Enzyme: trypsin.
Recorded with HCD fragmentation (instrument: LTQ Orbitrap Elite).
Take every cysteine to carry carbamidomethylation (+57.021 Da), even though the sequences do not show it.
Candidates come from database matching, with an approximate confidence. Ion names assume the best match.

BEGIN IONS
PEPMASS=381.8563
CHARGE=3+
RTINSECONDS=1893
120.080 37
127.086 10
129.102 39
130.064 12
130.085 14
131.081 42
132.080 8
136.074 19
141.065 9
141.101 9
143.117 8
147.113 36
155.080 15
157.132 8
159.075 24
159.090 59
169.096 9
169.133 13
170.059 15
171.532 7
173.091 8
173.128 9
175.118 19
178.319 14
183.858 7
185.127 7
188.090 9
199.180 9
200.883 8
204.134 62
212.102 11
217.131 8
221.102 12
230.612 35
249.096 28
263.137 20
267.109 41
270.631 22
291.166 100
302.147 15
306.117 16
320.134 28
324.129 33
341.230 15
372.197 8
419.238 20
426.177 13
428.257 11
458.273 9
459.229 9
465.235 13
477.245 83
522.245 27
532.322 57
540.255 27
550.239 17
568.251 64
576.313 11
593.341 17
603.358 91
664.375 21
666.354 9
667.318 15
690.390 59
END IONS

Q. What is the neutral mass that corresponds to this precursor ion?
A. By the relation M = (m/z − 1.00728) × 3, M is 1142.547 Da.

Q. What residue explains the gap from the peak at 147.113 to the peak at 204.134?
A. The residue matching the gap of 57.021 is glycine (G), residue mass 57.021.

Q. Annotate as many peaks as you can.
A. 120.080 is immonium F; 127.086 is internal GP-CO; 129.102 is y1-H2O; 130.085 is y1-NH3; 147.113 is y1; 155.080 is internal GP; 159.090 is immonium W; 204.134 is y2; 230.612 is y4-NH3++; 249.096 is b2-H2O; 267.109 is b2; 291.166 is y3; 302.147 is internal GPF; 306.117 is b3-H2O; 324.129 is b3; 459.229 is y4-H2O; 477.245 is y4; 540.255 is a5; 550.239 is b5-H2O; 568.251 is b5; 576.313 is y5; 667.318 is b6

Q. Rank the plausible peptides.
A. EHGPFVWSGK
Assignment confidence: 0.99

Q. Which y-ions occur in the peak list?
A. y1, y2, y3, y4 and y5.

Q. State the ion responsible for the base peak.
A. The peak at m/z 291.166 is assigned to y3, which represents the last 3 residues (SGK), charge 1+.

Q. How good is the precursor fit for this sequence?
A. -3.3 ppm, based on a calculated m/z of 381.8576.

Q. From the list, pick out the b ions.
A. b2, b3, b5 and b6.